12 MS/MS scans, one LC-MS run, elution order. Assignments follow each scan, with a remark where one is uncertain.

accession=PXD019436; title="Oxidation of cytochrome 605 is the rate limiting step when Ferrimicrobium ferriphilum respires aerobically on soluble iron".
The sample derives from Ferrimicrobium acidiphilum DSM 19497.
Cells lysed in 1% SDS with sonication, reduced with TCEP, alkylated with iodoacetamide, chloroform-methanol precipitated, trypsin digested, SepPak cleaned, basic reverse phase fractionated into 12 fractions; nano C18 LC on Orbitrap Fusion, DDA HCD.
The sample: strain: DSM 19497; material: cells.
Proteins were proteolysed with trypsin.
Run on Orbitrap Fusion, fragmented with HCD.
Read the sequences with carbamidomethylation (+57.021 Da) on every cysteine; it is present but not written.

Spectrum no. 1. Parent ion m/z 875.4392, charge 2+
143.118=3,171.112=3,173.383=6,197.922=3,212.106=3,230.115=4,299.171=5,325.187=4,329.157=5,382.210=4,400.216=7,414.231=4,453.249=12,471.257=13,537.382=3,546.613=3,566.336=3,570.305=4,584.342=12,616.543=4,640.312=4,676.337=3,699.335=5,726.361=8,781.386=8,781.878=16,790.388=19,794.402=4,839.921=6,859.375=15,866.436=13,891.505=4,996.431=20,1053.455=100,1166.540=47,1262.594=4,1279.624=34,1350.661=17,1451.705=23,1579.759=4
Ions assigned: y3 +GN(-nh3)R (329.16); y5 +LQ (570.31); y6 +E (699.34); y7 +C (859.38); y8 +H (996.43); y9 +G (1053.46); y10 +I (1166.54); y11 +L (1279.62); y11^2 (640.31); y12 +A (1350.66); y13 +T (1451.71); y13^2 (726.36); y14 +Q (1579.76); y14^2 (790.39); y15^2 +V (839.92); b2 +AV (171.11); b3 +Q (299.17); b4 +T (400.22); b5 +A (471.26); b6 +L (584.34); b9 +IGH (891.51); y11-NH3 (1262.59); y14-H2O^2 (781.39); y14-NH3^2 (781.88); b4-H2O (382.21); b5-H2O (453.25); b6-H2O (566.34); a2 (143.12); prec-H2O^2 (866.44); int(QT) (230.12)
Ranking:
- AVQTALIGHCELQGN(-nh3)R | 0.65
- something unlisted | 0.35

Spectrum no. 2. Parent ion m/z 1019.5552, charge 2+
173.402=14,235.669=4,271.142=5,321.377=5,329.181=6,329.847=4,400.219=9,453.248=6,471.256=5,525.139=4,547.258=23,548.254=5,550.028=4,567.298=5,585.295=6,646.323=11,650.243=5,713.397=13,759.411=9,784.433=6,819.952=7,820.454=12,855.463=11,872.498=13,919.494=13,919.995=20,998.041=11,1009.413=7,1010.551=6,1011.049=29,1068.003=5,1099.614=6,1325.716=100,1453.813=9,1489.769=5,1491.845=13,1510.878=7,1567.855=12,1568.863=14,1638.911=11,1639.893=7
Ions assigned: y5 (547.26); y6 +V (646.32); y7 +L (759.41); y8 +L (872.50); y10 +NI (1099.61); y12 +PE (1325.72); y13 +K (1453.81); y15 +GG (1567.86); y15^2 (784.43); y16 +A (1638.91); y16^2 (819.95); y17^2 +A (855.46); y18^2 +Q (919.49); b3 +TVQ (329.18); b4 +A (400.22); b5 +A (471.26); b7 +GG (585.30); b8 +K (713.40); b15 (1491.85); b5-H2O (453.25); b7-H2O (567.30); prec-H2O^2 (1010.55); prec-NH3^2 (1011.05); int(QAA) (271.14); y16^2 M+1 (820.45); y18^2 M+1 (920.00); y15 M+1 (1568.86)
Ranking:
- TVQAAGGKPENILLVGNNSR | 0.99

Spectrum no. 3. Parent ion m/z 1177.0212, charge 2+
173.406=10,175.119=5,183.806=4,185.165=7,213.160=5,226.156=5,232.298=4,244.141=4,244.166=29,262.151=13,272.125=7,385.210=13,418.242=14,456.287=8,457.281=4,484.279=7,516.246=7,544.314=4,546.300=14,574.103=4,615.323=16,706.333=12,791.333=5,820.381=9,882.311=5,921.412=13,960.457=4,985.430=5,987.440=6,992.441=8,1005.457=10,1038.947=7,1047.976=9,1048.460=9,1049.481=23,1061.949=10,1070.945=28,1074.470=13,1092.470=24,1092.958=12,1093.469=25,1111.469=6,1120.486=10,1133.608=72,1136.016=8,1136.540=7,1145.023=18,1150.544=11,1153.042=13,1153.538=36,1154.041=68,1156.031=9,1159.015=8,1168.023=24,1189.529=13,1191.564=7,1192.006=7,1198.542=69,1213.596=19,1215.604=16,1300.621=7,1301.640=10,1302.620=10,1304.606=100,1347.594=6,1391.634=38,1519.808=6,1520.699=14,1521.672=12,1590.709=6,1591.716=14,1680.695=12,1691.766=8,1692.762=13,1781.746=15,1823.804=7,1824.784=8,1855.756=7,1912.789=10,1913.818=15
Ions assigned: y1 +R (175.12); y2 +S (262.15); y4 +GV (418.24); y6 +GA (546.30); y7 +C (706.33); y8 +N (820.38); y9 +T (921.41); y10 +A (992.44); y11 +G (1049.48); y12 +T (1150.54); y14 +PG (1304.61); y15 +S (1391.63); y16 +E (1520.70); y17 +C (1680.70); y18 +T (1781.75); y19 +M (1912.79); y20^2 +G (985.43); y22^2 +NG (1070.95); y23^2 +V (1120.49); b2 +LV (213.16); y2-H2O (244.14); y13-H2O (1189.53); y22-H2O^2 (1061.95); y23-H2O^2 (1111.47); a2 (185.17); prec-H2O^2 (1168.02)
Ranking:
- LVNGGMTCESPGTGATNCGAGVSR | 0.75
- something unlisted | 0.25

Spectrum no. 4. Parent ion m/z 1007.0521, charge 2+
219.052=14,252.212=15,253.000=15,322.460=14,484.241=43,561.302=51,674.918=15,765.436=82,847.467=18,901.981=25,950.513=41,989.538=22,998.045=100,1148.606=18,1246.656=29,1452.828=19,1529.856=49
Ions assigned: y5 (561.30); y8 +SAK (847.47); y12 (1246.66); y15 +GLL (1529.86); y15^2 (765.44); y18^2 +GTN(deam) (901.98); y19^2 +P (950.51); b5 (484.24); b15 (1452.83); prec-H2O^2 (998.05)
Ranking:
- LPGTN(deam)GLLVVNSSAKPSTTR | 0.90

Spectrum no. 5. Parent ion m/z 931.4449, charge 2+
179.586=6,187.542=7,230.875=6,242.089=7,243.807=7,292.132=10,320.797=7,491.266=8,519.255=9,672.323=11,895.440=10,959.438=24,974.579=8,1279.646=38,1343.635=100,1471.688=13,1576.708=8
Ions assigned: y5 (491.27); y9 (959.44); y13 (1343.64); y13^2 (672.32); y15 +GA (1471.69); b5 (519.26); y9-CH4SO (895.44); y13-CH4SO (1279.65); int(YQ) (292.13)
Ranking:
- VYQGAPTSVTGYM(ox)AAMAK | 0.55
- VYQGAPTSVTGYMAAM(ox)AK | 0.05
- something unlisted | 0.40
The fragments leave the site open.

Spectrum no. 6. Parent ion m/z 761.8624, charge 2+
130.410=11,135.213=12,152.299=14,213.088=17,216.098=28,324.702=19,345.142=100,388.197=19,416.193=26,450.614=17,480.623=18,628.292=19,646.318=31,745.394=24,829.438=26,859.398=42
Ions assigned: y3 +PDN (345.14); y8 (859.40); b2 +SQ (216.10); b6-H2O (646.32); b7-H2O (745.39); int(PD) (213.09); int(PGNF) (416.19)
Ranking:
- SQIATYVPGNFPDN | 0.60
- something unlisted | 0.40

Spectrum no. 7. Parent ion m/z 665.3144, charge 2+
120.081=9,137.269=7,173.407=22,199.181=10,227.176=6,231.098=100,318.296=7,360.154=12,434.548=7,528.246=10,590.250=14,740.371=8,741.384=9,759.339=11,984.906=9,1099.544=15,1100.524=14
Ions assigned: y2 +PD (231.10); y5 +PDF (590.25); b2 +LI (227.18); b7 (740.37); b10 +PDF (1099.54); y3-H2O (360.15); a2 (199.18); int(PAPDF) (528.25); imm. F (120.08)
Ranking:
- LIEESPAPDFPD | 0.70
- something unlisted | 0.30

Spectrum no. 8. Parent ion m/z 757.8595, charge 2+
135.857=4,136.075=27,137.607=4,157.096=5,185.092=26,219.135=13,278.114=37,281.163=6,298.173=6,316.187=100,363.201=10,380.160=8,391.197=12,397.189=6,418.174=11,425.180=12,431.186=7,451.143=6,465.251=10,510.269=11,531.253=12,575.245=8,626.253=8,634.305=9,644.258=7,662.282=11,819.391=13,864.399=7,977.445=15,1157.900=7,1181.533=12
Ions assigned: y2 +SL (219.14); y3 +P (316.19); y7 (634.31); y9 +GQ (819.39); y11 +SA (977.45); b3 +GGY (278.11); b4 +L (391.20); y3-H2O (298.17); b9-NH3 (864.40); b13-H2O (1181.53); a4 (363.20); int(SP-CO) (157.10); int(SP) (185.09); imm. Y (136.08)
Ranking:
- GGYLFSAGQSSGSPSL | 0.90

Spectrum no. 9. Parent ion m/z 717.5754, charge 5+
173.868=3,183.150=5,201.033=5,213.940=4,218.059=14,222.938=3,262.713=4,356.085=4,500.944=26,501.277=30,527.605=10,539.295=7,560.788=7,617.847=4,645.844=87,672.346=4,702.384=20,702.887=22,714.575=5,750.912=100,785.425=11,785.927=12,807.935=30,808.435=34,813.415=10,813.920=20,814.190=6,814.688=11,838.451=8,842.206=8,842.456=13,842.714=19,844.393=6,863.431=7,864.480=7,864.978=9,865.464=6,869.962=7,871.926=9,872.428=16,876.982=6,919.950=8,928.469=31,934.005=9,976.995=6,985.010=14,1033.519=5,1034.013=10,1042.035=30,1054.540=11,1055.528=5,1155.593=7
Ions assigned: y9^2 (560.79); y11^2 +GI (645.84); y12^2 +I (702.38); y13^2 +P (750.91); y13^3 (500.94); y14^2 +N (807.94); y15^2 +L (864.48); b2 +GC (218.06); b9 (1054.54); b10 +T (1155.59); b15^2 (871.93); b16^2 +L (928.47); b17^2 +L (985.01); b18^2 +N (1042.04); b16-NH3^2 (919.95); b18-NH3^2 (1033.52); y13^3 M+1 (501.28); y12^2 M+1 (702.89); y14^2 M+1 (808.44); y15^2 M+1 (864.98); b15^2 M+1 (872.43); b18-NH3^2 M+1 (1034.01)
Ranking:
- GCLDIERPITKN(deam)EQSLLNPIGINCIRPFGTR via the M+1 peak | 0.90

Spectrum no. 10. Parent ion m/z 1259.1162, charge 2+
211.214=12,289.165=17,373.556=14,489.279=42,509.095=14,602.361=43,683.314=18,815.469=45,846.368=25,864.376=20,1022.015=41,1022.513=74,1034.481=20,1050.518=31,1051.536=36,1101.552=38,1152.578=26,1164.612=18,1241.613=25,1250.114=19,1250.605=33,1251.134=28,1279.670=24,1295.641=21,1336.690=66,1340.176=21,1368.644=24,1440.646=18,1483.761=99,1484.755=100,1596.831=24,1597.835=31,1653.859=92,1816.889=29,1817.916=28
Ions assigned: y2 +NR (289.17); y4 +SL (489.28); y5 +L (602.36); y7 +NV (815.47); y11 (1279.67); y12 +G (1336.69); y13 +F (1483.76); y14 +I (1596.83); y15 +G (1653.86); y18^2 +PQ(deam)Y (1022.02); y19^2 +G (1050.52); b8 (864.38); b10 +GI (1034.48); b14 (1440.65); b8-H2O (846.37); prec-H2O^2 (1250.11); prec-NH3^2 (1250.61); y18^2 M+1 (1022.51); y13 M+1 (1484.76); y14 M+1 (1597.84)
Ranking:
- SQTTGPQ(deam)YGIFGDSYVNVLSLNR | 0.70
- something unlisted | 0.30

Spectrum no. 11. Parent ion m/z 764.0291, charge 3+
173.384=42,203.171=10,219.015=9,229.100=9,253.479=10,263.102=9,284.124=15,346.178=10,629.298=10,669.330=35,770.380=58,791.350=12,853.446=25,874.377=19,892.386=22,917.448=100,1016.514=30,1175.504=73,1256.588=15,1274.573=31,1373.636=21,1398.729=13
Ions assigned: y5 (669.33); y6 +T (770.38); y7 +F (917.45); y8 +V (1016.51); b8 (892.39); b11 +PAD (1175.50); b12 +V (1274.57); b13 +V (1373.64); y7-CH4SO (853.45); b8-H2O (874.38); int(FD) (263.10); int(PAD) (284.12); int(TPF) (346.18); int(PFTPAD) (629.30)
Ranking:
- WSN(deam)GTPFTPADVVFTFDM(ox)LK | 0.80
- something unlisted | 0.20

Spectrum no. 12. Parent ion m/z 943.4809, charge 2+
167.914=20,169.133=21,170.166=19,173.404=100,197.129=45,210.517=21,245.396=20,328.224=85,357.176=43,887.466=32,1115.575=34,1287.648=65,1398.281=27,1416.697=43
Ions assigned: y8 (887.47); y10 +VQ(deam) (1115.58); y12 +TA (1287.65); y13 +E (1416.70); b3 +VEQ (357.18)
Ranking:
- VEQLETAVQ(deam)ALHEAFSL | 0.85
- something unlisted | 0.15